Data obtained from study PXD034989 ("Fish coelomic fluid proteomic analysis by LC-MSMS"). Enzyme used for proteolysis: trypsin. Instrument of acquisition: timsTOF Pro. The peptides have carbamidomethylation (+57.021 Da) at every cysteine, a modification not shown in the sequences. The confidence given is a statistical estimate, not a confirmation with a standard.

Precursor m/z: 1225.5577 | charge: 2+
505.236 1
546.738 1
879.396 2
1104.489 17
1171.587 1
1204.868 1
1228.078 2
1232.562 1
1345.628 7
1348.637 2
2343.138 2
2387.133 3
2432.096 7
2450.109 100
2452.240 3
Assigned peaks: [(505.236, "y5"), (879.396, "y8 +NM(ox)I"), (1104.489, "b10"), (1345.628, "b12 +QL"), (2450.109, "precursor")]
Proposed peptides:
1. GEALTEEM(ox)NIQLPENM(ox)IDGSAR - 60%
2. anything else - 40%
Observed mass: 2449.101 Da